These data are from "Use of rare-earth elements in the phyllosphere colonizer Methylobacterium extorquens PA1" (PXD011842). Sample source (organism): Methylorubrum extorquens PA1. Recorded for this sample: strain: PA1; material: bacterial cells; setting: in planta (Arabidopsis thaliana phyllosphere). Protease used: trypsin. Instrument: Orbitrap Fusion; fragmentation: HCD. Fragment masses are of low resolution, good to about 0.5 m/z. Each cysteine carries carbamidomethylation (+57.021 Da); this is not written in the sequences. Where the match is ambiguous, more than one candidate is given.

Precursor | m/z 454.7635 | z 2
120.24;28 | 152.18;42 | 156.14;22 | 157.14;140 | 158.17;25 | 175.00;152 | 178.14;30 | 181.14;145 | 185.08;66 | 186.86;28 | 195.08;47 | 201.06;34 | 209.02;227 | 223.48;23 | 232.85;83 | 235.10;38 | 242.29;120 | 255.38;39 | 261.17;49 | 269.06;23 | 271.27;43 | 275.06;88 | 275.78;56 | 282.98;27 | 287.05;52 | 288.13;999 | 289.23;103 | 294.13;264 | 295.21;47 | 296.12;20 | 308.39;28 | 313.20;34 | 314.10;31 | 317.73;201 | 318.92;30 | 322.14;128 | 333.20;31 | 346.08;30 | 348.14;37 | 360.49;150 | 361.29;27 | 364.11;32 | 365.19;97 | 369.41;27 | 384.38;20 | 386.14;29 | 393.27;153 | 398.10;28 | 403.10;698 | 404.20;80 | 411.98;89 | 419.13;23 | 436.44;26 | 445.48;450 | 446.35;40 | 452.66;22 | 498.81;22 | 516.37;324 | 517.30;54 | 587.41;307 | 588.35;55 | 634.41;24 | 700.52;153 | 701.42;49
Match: (-17.03)-QPLAIDLR (0.99)
Mods: cyclisation to pyroglutamate on the N-terminus
Molecular formula: C41H69N11O12
Cleavages seen: 6 of 7
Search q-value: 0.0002
Interpreted peaks:
288.13 y(2)
403.10 y(3)
445.48 precursor-18^2
516.37 y(4)
587.41 y(5)
294.13 a(3)
209.02 b(2)
393.27 b(4)
700.52 y(6)
175.00 y(1)
181.14 a(2)
157.14 y(1)-18
322.14 b(3)
365.19 a(4)
404.20 y(3)+i
588.35 y(5)+i
517.30 y(4)+i
701.42 y(6)+i
386.14 y(3)-17